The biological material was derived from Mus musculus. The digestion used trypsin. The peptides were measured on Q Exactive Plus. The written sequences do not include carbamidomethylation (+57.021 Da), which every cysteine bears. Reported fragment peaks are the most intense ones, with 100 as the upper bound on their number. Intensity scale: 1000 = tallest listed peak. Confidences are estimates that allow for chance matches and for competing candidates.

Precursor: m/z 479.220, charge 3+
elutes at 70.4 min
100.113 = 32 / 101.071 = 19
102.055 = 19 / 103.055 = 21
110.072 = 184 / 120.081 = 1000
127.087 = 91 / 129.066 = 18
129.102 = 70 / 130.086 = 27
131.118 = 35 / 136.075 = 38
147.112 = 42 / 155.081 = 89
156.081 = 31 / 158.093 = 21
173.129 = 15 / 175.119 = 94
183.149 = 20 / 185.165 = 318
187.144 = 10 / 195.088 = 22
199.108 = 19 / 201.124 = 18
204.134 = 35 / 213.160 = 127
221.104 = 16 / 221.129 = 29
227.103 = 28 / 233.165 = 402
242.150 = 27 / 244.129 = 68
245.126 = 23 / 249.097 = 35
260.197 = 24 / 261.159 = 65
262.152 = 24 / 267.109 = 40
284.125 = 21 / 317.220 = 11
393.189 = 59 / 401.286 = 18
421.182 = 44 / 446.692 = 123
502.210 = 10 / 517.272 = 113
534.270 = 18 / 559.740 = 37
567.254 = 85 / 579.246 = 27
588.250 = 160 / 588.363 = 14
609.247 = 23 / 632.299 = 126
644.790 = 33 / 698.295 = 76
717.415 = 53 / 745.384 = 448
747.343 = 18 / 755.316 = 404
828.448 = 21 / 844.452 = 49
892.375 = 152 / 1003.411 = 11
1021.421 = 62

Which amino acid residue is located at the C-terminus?
Arginine (R)

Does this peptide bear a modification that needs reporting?
No, none.

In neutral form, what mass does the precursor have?
1434.638 Da; that is (m/z − 1.00728) times 3.

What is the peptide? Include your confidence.
FLGPEHGMSSMSR [very strong, 99%]

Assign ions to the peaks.
120.081	Imm-F
755.316	y7
233.165	a2
110.072	Imm-H
588.250	y11^2
892.375	y8
446.692	y8^2
175.119	y1
127.087	internal-GP-CO
155.081	internal-GP
567.254	y5
698.295	y6
261.159	b2
1021.421	y9
393.189	y3
421.182	internal-GPEH
267.109	internal-EH
559.740	y10^2
249.097	internal-EH-H2O
644.790	y12^2
227.103	internal-PE
579.246	y11-H2O^2
262.152	y2
245.126	y2-NH3
195.088	internal-HG
284.125	internal-GPE
158.093	y1-NH3
199.108	internal-PE-CO
102.055	Imm-E
1003.411	y9-H2O
502.210	y9-H2O^2

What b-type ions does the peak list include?
b2.

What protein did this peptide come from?
Leucine-rich repeat-containing protein 7 (Lrrc7, Q80TE7), residues 984 to 996.

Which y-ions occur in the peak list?
y1, y2, y3, y5, y6, y7, y8, y9, y10, y11 and y12.

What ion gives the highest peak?
Ion Imm-F is the peak at m/z 120.081: the immonium ion of phenylalanine.